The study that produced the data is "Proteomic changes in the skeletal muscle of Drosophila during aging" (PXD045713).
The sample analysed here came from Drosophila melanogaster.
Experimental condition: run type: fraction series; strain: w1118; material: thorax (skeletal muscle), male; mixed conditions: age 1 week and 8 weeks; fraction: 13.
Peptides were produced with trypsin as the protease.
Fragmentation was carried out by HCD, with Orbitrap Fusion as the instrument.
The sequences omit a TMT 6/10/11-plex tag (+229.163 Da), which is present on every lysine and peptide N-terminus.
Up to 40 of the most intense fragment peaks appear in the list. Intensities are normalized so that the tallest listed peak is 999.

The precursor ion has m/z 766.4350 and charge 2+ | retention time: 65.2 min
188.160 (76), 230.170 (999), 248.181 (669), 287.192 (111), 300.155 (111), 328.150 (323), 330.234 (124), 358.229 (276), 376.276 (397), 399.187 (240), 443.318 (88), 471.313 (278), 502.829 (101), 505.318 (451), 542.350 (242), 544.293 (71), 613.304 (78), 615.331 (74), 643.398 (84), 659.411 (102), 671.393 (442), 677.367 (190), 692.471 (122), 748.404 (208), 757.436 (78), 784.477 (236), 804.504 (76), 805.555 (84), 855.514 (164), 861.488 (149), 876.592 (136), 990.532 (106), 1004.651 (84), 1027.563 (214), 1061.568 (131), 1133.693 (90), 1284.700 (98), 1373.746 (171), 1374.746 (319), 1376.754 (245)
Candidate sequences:
* GALAELAGDEK (90%)
Mods: only the fixed ones
Elemental formula: C61[13C]8H116N14[15N]2O22
Precursor error: -6.8 ppm
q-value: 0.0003
Residues whose order the peaks leave open: G8-D9
Peak annotations:
188.160 76 unassigned
230.170 999 cleaved tag
248.181 669 unassigned
287.192 111 b1
300.155 111 unassigned
328.150 323 unassigned
330.234 124 a2
358.229 276 b2
376.276 397 y1
399.187 240 unassigned
443.318 88 a3
471.313 278 b3
502.829 101 unassigned
505.318 451 y2
542.350 242 b4
544.293 71 unassigned
613.304 78 unassigned
615.331 74 unassigned
643.398 84 a5
659.411 102 unassigned
671.393 442 b5
677.367 190 y4
692.471 122 unassigned
748.404 208 y5
757.436 78 precursor-H2O^2
784.477 236 b6
804.504 76 unassigned
805.555 84 unassigned
855.514 164 b7
861.488 149 y6
876.592 136 unassigned
990.532 106 y7
1004.651 84 unassigned
1027.563 214 b9
1061.568 131 y8
1133.693 90 unassigned
1284.700 98 unassigned
1373.746 171 unassigned
1374.746 319 unassigned
1376.754 245 unassigned